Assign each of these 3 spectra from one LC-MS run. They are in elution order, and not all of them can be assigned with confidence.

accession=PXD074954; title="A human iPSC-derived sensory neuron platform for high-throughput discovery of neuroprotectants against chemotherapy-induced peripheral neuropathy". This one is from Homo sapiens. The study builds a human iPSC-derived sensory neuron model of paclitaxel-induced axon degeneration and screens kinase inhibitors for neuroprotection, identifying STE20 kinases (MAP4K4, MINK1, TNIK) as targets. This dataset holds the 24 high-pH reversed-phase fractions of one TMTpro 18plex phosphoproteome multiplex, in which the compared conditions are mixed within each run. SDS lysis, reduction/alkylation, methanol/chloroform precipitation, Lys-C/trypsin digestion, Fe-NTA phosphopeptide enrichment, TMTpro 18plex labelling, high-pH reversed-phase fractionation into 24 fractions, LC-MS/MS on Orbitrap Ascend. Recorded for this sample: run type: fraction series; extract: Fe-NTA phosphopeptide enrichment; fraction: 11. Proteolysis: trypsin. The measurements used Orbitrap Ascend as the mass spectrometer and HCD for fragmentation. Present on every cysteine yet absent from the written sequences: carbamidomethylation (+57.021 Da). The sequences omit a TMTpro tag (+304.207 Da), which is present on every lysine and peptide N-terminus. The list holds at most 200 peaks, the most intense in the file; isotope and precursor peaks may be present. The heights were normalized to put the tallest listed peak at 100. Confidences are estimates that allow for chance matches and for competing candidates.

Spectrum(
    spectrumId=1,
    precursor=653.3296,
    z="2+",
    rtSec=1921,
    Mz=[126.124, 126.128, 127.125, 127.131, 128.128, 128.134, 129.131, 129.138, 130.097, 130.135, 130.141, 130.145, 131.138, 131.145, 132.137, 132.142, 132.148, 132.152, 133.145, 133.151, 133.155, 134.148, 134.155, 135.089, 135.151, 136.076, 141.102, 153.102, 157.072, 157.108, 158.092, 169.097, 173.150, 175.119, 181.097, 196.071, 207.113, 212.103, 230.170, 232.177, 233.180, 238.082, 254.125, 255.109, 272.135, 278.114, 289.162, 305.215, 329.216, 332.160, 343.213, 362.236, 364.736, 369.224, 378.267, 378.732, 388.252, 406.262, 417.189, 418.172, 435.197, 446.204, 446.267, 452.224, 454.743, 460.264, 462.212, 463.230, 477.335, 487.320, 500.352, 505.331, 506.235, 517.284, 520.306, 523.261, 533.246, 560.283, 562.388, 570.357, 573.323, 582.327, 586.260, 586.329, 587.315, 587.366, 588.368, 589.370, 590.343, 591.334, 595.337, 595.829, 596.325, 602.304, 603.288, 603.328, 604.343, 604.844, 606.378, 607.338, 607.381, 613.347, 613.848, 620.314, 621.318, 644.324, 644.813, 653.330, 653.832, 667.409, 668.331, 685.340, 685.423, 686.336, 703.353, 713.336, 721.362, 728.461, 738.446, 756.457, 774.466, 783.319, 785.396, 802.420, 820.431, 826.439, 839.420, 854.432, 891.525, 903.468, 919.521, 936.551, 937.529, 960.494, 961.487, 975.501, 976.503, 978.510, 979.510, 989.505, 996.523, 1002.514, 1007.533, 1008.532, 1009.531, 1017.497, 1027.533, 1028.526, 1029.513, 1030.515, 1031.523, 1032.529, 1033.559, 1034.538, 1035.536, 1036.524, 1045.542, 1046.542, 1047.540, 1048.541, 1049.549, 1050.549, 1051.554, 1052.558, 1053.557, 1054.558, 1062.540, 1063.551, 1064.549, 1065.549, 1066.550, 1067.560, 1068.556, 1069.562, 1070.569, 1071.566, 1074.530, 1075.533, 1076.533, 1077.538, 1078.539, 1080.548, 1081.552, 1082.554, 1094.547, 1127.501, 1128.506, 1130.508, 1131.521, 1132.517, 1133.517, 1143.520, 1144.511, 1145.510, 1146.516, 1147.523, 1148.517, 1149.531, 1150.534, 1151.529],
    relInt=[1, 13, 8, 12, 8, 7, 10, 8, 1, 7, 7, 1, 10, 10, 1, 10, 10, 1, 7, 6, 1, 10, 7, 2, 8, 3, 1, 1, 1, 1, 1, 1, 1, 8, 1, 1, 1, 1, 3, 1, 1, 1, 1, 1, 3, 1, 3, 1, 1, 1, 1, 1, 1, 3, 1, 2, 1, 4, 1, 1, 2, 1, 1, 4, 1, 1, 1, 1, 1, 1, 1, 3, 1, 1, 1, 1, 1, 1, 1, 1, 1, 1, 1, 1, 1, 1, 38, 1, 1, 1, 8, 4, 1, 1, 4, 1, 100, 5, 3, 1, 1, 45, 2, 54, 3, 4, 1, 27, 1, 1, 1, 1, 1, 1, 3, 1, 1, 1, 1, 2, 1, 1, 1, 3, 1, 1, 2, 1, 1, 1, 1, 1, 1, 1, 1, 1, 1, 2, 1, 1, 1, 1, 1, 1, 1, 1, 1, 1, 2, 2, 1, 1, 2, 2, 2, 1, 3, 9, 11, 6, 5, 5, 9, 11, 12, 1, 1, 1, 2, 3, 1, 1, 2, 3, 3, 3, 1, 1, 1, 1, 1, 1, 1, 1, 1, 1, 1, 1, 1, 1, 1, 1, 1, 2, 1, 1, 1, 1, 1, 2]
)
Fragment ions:
m/z 175.119: y1 +R
m/z 289.162: y2 +N
m/z 452.224: y3 +Y
m/z 523.261: y4 +A
m/z 620.314: y5 +P
m/z 406.262: b1 +T
m/z 505.331: b2 +V
m/z 854.432: b5 +T[Phospho]PA
m/z 1017.497: b6 +Y
m/z 157.108: y1-H2O
m/z 158.092: y1-NH3
m/z 272.135: y2-NH3
m/z 435.197: y3-NH3
m/z 506.235: y4-NH3
m/z 603.288: y5-NH3
m/z 703.353: y6-H3PO4
m/z 783.319: y6-H2O
m/z 802.420: y7-H3PO4
m/z 487.320: b2-H2O
m/z 588.368: b3-H3PO4
m/z 668.331: b3-H2O
m/z 685.423: b4-H3PO4
m/z 756.457: b5-H3PO4
m/z 919.521: b6-H3PO4
m/z 1033.559: b7-H3PO4
m/z 378.267: a1
m/z 477.335: a2
m/z 826.439: a5
m/z 989.505: a6
m/z 604.343: precursor-H3PO4 2+
m/z 644.324: precursor-H2O 2+
m/z 644.813: precursor-NH3 2+
m/z 653.330: precursor 2+
m/z 141.102: PA-CO internal
m/z 169.097: PA internal
m/z 278.114: YN internal
m/z 332.160: PAY internal
m/z 446.204: PAYN internal
m/z 136.076: imm(Y)
m/z 305.215: cleaved tag
m/z 126.124: reporter ion
m/z 126.128: reporter ion
m/z 127.125: reporter ion
m/z 127.131: reporter ion
m/z 128.128: reporter ion
m/z 128.134: reporter ion
m/z 129.131: reporter ion
m/z 129.138: reporter ion
m/z 130.135: reporter ion
m/z 130.141: reporter ion
m/z 130.145: reporter ion
m/z 131.138: reporter ion
m/z 131.145: reporter ion
m/z 132.137: reporter ion
m/z 132.142: reporter ion
m/z 132.148: reporter ion
m/z 132.152: reporter ion
m/z 133.145: reporter ion
m/z 133.151: reporter ion
m/z 133.155: reporter ion
m/z 134.148: reporter ion
m/z 134.155: reporter ion
m/z 135.151: reporter ion
m/z 589.370: b3-H3PO4 isotope
m/z 604.844: precursor-H3PO4 2+ isotope
m/z 621.318: y5 isotope
m/z 653.832: precursor 2+ isotope
Sequence: TVT[Phospho]PAYNR
Conf.: 99%

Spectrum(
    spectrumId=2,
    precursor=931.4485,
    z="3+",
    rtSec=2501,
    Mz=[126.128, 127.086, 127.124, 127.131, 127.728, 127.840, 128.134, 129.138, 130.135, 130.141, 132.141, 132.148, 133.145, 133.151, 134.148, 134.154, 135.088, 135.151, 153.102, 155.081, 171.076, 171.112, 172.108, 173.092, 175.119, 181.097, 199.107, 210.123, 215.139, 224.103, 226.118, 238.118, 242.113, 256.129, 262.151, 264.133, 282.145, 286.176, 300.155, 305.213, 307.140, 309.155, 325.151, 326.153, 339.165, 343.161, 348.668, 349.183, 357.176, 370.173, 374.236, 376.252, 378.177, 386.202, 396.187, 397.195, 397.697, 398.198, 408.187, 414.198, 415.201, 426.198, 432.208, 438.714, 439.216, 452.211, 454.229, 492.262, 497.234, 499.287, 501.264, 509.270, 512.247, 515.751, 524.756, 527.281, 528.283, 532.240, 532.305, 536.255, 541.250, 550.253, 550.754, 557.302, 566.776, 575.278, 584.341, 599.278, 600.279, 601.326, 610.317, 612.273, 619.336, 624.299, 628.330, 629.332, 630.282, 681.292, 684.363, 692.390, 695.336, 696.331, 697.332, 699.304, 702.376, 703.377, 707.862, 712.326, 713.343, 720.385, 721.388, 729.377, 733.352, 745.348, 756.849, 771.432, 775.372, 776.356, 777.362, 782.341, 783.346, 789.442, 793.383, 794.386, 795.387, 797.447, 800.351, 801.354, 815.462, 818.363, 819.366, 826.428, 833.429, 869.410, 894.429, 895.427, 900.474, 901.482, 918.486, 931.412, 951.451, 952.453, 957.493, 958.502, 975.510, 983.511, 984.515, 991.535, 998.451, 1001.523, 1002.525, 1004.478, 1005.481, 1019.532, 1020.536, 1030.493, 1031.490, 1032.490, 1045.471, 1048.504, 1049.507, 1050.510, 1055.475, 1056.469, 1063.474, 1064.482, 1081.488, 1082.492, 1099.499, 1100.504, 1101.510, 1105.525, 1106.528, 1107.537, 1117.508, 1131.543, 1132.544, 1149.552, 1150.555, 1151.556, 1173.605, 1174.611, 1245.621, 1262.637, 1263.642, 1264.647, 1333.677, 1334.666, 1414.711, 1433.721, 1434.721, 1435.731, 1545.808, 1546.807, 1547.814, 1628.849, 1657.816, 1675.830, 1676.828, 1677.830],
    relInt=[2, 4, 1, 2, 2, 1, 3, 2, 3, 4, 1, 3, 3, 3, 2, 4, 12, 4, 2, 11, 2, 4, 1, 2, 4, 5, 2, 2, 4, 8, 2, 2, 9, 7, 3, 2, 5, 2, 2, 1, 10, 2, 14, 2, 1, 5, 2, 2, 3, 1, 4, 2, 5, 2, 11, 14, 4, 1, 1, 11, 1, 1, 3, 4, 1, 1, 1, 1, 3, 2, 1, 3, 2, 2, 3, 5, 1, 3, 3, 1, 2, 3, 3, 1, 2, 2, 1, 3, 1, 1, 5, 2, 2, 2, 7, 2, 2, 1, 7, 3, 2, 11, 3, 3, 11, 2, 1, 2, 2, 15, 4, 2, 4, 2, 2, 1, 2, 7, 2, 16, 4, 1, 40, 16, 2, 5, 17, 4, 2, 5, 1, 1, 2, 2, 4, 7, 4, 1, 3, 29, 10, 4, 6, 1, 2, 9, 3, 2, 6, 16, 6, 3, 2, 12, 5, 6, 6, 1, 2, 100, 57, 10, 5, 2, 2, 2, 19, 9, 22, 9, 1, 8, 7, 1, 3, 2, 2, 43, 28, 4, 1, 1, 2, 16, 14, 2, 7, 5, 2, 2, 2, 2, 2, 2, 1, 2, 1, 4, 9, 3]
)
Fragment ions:
m/z 175.119: y1 +R
m/z 262.151: y2 +S
m/z 349.183: y3 +S
m/z 512.247: y4 +Y
m/z 599.278: y5 +S
m/z 696.331: y6 +P
m/z 348.668: y6 2+
m/z 793.383: y7 +P
m/z 397.195: y7 2+
m/z 894.429: y8 +T
m/z 951.451: y9 +G
m/z 1048.504: y10 +P
m/z 524.756: y10 2+
m/z 1149.552: y11 +T
m/z 575.278: y11 2+
m/z 1262.637: y12 +I
m/z 1333.677: y13 +A
m/z 1675.830: y17
m/z 630.282: b3 +S[Phospho]GT
m/z 818.363: b5 +ST
m/z 1117.508: b8 +PTT
m/z 775.372: y7-H2O
m/z 776.356: y7-NH3
m/z 438.714: y8-H2O 2+
m/z 1030.493: y10-H2O
m/z 515.751: y10-H2O 2+
m/z 1131.543: y11-H2O
m/z 1657.816: y17-H2O
m/z 532.305: b3-H3PO4
m/z 612.273: b3-H2O
m/z 619.336: b4-H3PO4
m/z 699.304: b4-H2O
m/z 720.385: b5-H3PO4
m/z 800.351: b5-H2O
m/z 918.486: b7-H3PO4
m/z 998.451: b7-H2O
m/z 1019.532: b8-H3PO4
m/z 1099.499: b8-H2O
m/z 1173.605: b10-H3PO4
m/z 1545.808: b14-H3PO4
m/z 127.086: PG-CO internal
m/z 155.081: PG internal
m/z 171.112: TP-CO internal
m/z 173.092: TA internal
m/z 181.097: TP-H2O internal
m/z 199.107: TP internal
m/z 215.139: IT internal
m/z 224.103: PGS-H2O internal
m/z 238.118: TPG-H2O internal
m/z 242.113: PGS internal
m/z 256.129: TPG internal
m/z 264.133: PPS-H2O internal
m/z 282.145: PPS internal
m/z 286.176: TAI internal
m/z 300.155: TPT internal
m/z 343.161: TPGS internal
m/z 357.176: TTPG internal
m/z 414.198: PGSTA internal
m/z 454.229: PTTPG internal
m/z 527.281: PGSTAI internal
m/z 532.240: PPSYS internal
m/z 305.213: cleaved tag
m/z 126.128: reporter ion
m/z 127.124: reporter ion
m/z 127.131: reporter ion
m/z 128.134: reporter ion
m/z 129.138: reporter ion
m/z 130.135: reporter ion
m/z 130.141: reporter ion
m/z 132.141: reporter ion
m/z 132.148: reporter ion
m/z 133.145: reporter ion
m/z 133.151: reporter ion
m/z 134.148: reporter ion
m/z 134.154: reporter ion
m/z 135.151: reporter ion
m/z 397.697: y7 2+ isotope
m/z 398.198: y7 2+ 2nd isotope
m/z 415.201: PGSTA internal isotope
m/z 439.216: y8-H2O 2+ isotope
m/z 528.283: PGSTAI internal isotope
m/z 600.279: y5 isotope
m/z 697.332: y6 isotope
m/z 721.388: b5-H3PO4 isotope
m/z 777.362: y7-NH3 isotope
m/z 794.386: y7 isotope
m/z 795.387: y7 2nd isotope
m/z 801.354: b5-H2O isotope
m/z 819.366: b5 isotope
m/z 952.453: y9 isotope
m/z 1020.536: b8-H3PO4 isotope
m/z 1031.490: y10-H2O isotope
m/z 1032.490: y10-H2O 2nd isotope
m/z 1049.507: y10 isotope
m/z 1050.510: y10 2nd isotope
m/z 1100.504: b8-H2O isotope
m/z 1101.510: b8-H2O 2nd isotope
m/z 1132.544: y11-H2O isotope
m/z 1150.555: y11 isotope
m/z 1151.556: y11 2nd isotope
m/z 1174.611: b10-H3PO4 isotope
m/z 1263.642: y12 isotope
m/z 1264.647: y12 2nd isotope
m/z 1546.807: b14-H3PO4 isotope
m/z 1547.814: b14-H3PO4 2nd isotope
Sequence: S[Phospho]GTSTPTTPGSTAITPGTPPSYSSR
Conf.: 70%
Lower-ranked matches: SGT[Phospho]STPTTPGSTAITPGTPPSYSSR [25%]

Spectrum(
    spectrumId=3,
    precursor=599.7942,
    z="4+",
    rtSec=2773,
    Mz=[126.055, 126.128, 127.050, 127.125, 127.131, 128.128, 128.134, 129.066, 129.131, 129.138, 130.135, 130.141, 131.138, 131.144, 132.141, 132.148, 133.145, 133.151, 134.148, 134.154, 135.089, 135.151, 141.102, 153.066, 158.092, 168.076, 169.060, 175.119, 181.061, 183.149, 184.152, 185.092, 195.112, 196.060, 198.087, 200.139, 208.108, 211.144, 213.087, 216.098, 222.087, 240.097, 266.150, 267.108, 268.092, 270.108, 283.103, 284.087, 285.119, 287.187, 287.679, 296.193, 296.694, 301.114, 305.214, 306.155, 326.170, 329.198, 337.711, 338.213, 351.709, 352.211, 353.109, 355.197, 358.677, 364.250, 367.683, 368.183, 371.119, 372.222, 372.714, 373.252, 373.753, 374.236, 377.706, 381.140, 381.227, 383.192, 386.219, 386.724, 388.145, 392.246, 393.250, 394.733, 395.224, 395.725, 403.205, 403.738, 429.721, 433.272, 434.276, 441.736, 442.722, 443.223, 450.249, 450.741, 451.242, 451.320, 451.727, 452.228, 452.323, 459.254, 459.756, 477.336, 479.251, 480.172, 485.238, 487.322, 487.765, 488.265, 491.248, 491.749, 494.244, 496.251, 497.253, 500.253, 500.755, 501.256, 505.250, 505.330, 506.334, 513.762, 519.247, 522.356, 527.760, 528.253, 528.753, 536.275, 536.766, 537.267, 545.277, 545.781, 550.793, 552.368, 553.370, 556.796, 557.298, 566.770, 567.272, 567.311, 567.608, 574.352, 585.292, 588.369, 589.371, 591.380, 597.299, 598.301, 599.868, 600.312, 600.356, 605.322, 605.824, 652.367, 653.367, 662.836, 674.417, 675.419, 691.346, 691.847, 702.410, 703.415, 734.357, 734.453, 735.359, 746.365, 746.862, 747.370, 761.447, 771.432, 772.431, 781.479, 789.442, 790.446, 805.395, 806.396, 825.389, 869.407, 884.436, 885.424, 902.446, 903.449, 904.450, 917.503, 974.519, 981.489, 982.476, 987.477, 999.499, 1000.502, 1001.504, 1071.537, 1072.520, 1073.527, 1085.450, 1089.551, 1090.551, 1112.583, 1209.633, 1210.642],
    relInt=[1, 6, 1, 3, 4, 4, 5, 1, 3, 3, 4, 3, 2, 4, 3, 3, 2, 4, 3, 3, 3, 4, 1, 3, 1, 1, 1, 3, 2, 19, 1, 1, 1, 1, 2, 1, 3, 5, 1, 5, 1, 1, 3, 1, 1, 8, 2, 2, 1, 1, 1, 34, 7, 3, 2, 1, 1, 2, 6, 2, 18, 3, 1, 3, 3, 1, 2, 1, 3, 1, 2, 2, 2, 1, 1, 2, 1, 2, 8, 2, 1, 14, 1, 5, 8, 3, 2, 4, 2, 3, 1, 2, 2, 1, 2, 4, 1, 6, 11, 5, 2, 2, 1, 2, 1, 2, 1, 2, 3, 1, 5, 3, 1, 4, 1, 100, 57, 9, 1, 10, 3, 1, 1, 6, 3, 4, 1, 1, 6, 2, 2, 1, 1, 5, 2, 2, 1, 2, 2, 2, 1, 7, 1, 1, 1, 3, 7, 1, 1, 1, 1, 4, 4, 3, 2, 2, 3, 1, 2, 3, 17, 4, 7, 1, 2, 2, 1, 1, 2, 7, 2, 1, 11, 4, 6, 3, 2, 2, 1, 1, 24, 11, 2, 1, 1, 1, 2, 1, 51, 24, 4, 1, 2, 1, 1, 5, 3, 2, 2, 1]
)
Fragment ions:
m/z 175.119: y1 +R
m/z 496.251: y4 +GTY
m/z 597.299: y5 +T
m/z 734.357: y6 +H
m/z 367.683: y6 2+
m/z 805.395: y7 +A
m/z 403.205: y7 2+
m/z 902.446: y8 +P
m/z 451.727: y8 2+
m/z 999.499: y9 +P
m/z 500.253: y9 2+
m/z 1112.583: y10 +L
m/z 556.796: y10 2+
m/z 1209.633: y11 +P
m/z 605.322: y11 2+
m/z 662.836: y12 2+ +D
m/z 691.346: y13 2+ +G
m/z 392.246: b1 +S
m/z 505.330: b2 +L
m/z 158.092: y1-NH3
m/z 358.677: y6-H2O 2+
m/z 884.436: y8-H2O
m/z 885.424: y8-NH3
m/z 442.722: y8-H2O 2+
m/z 981.489: y9-H2O
m/z 982.476: y9-NH3
m/z 491.248: y9-H2O 2+
m/z 746.365: y14-H2O 2+
m/z 487.322: b2-H2O
m/z 574.352: b3-H3PO4
m/z 702.410: b4-H3PO4
m/z 789.442: b5-H3PO4
m/z 869.407: b5-H2O
m/z 917.503: b6-H3PO4
m/z 974.519: b7-H3PO4
m/z 1089.551: b8-H3PO4
m/z 364.250: a1
m/z 477.336: a2
m/z 183.149: PL-CO internal
m/z 185.092: DP-CO internal
m/z 195.112: PP internal
m/z 198.087: QS-H2O internal
m/z 211.144: PL internal
m/z 213.087: DP internal
m/z 216.098: QS internal
m/z 266.150: PPA internal
m/z 270.108: GDP internal
m/z 301.114: QGD internal
m/z 306.155: PAH internal
m/z 326.170: DPL internal
m/z 383.192: GDPL internal
m/z 388.145: SQGD internal
m/z 305.214: cleaved tag
m/z 126.128: reporter ion
m/z 127.125: reporter ion
m/z 127.131: reporter ion
m/z 128.128: reporter ion
m/z 128.134: reporter ion
m/z 129.131: reporter ion
m/z 129.138: reporter ion
m/z 130.135: reporter ion
m/z 130.141: reporter ion
m/z 131.138: reporter ion
m/z 131.144: reporter ion
m/z 132.141: reporter ion
m/z 132.148: reporter ion
m/z 133.145: reporter ion
m/z 133.151: reporter ion
m/z 134.148: reporter ion
m/z 134.154: reporter ion
m/z 135.151: reporter ion
m/z 184.152: PL-CO internal isotope
m/z 368.183: y6 2+ isotope
m/z 393.250: b1 isotope
m/z 443.223: y8-H2O 2+ isotope
m/z 452.228: y8 2+ isotope
m/z 491.749: y9-H2O 2+ isotope
m/z 497.253: y4 isotope
m/z 500.755: y9 2+ isotope
m/z 501.256: y9 2+ 2nd isotope
m/z 506.334: b2 isotope
m/z 557.298: y10 2+ isotope
m/z 598.301: y5 isotope
m/z 605.824: y11 2+ isotope
m/z 691.847: y13 2+ isotope
m/z 703.415: b4-H3PO4 isotope
m/z 735.359: y6 isotope
m/z 746.862: y14-H2O 2+ isotope
m/z 747.370: y14-H2O 2+ 2nd isotope
m/z 790.446: b5-H3PO4 isotope
m/z 806.396: y7 isotope
m/z 903.449: y8 isotope
m/z 904.450: y8 2nd isotope
m/z 1000.502: y9 isotope
m/z 1001.504: y9 2nd isotope
m/z 1090.551: b8-H3PO4 isotope
m/z 1210.642: y11 isotope
Sequence: SLS[Phospho]QSQGDPLPPAHTGTYR
Conf.: 98%